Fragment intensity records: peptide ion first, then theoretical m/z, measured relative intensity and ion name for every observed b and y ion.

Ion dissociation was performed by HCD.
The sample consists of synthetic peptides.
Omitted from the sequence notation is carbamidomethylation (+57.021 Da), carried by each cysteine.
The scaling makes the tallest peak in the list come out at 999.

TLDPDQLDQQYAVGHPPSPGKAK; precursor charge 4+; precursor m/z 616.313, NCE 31
147.113	80	y1
215.139	314	b2
218.150	106	y2
330.166	283	b3
391.232	184	y8²⁺
427.219	21	b4
436.907	31	y13³⁺
459.761	47	y9²⁺
488.272	127	y10²⁺
537.806	227	y11²⁺
542.246	55	b5
573.325	629	y12²⁺
587.351	37	y6
598.316	62	y17³⁺
654.857	687	y13²⁺
670.304	383	b6
684.404	135	y7
711.696	110	y20³⁺
718.886	190	y14²⁺
750.038	37	y21³⁺
781.457	999	y8
782.915	84	y15²⁺
783.388	212	b7
840.429	194	y16²⁺
896.971	77	y17²⁺
898.415	99	b8
918.516	37	y9
961.000	32	y18²⁺
975.537	112	y10
1018.513	37	y19²⁺
1026.474	55	b9
1074.605	36	y11
1145.643	56	y12
1154.532	40	b10
1308.706	17	y13

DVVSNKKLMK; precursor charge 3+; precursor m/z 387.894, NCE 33
147.113	514	y1
215.103	365	b2
260.170	9	y4²⁺
278.153	281	y2
324.217	29	y5²⁺
381.239	177	y6²⁺
391.237	207	y3
424.755	999	y7²⁺
474.289	727	y8²⁺
519.332	247	y4
523.823	13	y9²⁺
643.341	6	b6
647.427	173	y5
761.470	165	y6
848.502	320	y7

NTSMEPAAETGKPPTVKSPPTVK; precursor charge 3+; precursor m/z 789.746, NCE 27
147.113	44	y1
216.098	315	b2
303.130	58	b3
434.170	26	b4
541.334	69	y5
563.213	125	b5
575.845	148	y11²⁺
628.366	33	y6
639.893	20	y12²⁺
668.403	23	y13²⁺
718.927	58	y14²⁺
783.448	62	y15²⁺
818.967	47	y16²⁺
854.486	35	y17²⁺
903.012	999	y18²⁺
967.533	201	y19²⁺
1033.054	229	y20²⁺
1076.570	414	y21²⁺
1150.683	171	y11

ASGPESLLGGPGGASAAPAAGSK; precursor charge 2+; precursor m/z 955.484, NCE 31
147.113	70	y1
234.145	64	y2
291.166	148	y3
362.203	118	y4
442.193	53	b5
529.225	69	b6
530.293	999	y6
601.330	246	y7
642.309	126	b7
672.367	93	y8
755.393	52	b8
759.400	139	y9
812.415	68	b9
830.437	119	y10
869.436	69	b10
876.450	92	y21²⁺
887.458	68	y11
944.480	51	y12
1023.511	52	b12
1041.532	529	y13
1098.554	320	y14
1155.575	921	y15
1268.659	428	y16
1381.743	107	y17
1468.775	70	y18

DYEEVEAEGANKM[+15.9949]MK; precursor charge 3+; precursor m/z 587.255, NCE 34
147.113	999	y1
279.098	410	b2
398.196	117	y7²⁺
408.140	123	b3
425.189	109	y3
462.717	64	y8²⁺
498.236	216	y9²⁺
537.183	50	b4
553.284	63	y4
562.757	221	y10²⁺
612.292	195	y11²⁺
667.327	116	y5
676.813	116	y12²⁺
738.364	84	y6
741.334	172	y13²⁺
795.385	280	y7
924.428	103	y8
995.465	175	y9
1124.507	117	y10

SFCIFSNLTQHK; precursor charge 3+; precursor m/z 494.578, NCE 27
147.113	39	y1
235.108	234	b2
257.143	4	y4²⁺
284.172	88	y2
313.685	18	y5²⁺
370.706	26	y6²⁺
395.138	97	b3
412.230	29	y3
414.222	80	y7²⁺
487.756	285	y8²⁺
508.222	36	b4
513.278	198	y4
544.298	284	y9²⁺
624.314	999	y10²⁺
626.362	75	y5
655.291	6	b5
697.848	45	y11²⁺
740.405	92	y6
827.437	271	y7
974.505	454	y8
1087.589	17	y9

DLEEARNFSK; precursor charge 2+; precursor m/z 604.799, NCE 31
147.113	319	y1
229.118	636	b2
234.145	386	y2
358.161	216	b3
361.701	55	y6²⁺
381.213	62	y3
414.696	16	b7²⁺
426.222	152	y7²⁺
487.203	67	b4
488.230	37	b8²⁺
490.743	492	y8²⁺
495.256	63	y4
531.746	16	b9²⁺
547.285	576	y9²⁺
651.357	143	y5
714.342	102	b6
722.394	499	y6
828.385	246	b7
851.437	704	y7
975.453	398	b8
980.480	999	y8
1062.485	413	b9

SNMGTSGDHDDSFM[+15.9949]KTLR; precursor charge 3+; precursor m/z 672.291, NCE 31
175.119	222	y1
202.082	771	b2
333.123	78	b3
389.251	122	y3
449.744	119	y7²⁺
517.346	73	y4
633.301	367	y10²⁺
719.325	533	y12²⁺
762.841	482	y13²⁺
813.365	372	y14²⁺
841.876	999	y15²⁺
907.396	668	y16²⁺
1013.508	104	y8
1128.535	87	y9
1437.643	57	y12

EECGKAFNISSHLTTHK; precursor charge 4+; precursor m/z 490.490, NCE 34
147.113	971	y1
259.092	91	b2
284.172	241	y2
368.709	381	y6²⁺
385.219	154	y3
412.225	243	y7²⁺
455.741	667	y8²⁺
486.267	490	y4
512.283	999	y9²⁺
567.623	347	y15³⁺
569.304	438	y10²⁺
599.351	451	y5
642.838	260	y11²⁺
678.357	456	y12²⁺
736.410	283	y6
823.442	308	y7
910.474	449	y8

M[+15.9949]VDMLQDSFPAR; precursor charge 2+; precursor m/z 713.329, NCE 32
175.119	357	y1
247.111	285	b2
343.209	615	y3
362.138	999	b3
490.277	155	y4
493.179	252	b4
577.309	538	y5
606.263	87	b5
692.336	467	y6
820.395	805	y7
933.479	605	y8
1064.519	352	y9
1179.546	827	y10

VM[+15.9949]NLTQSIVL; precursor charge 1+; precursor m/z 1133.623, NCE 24
247.111	18	b2
361.154	64	b3
474.238	181	b4
559.345	94	y5
575.286	136	b5
660.393	107	y6
703.344	429	b6
790.376	276	b7
887.520	45	y8
903.460	931	b8
1002.529	999	b9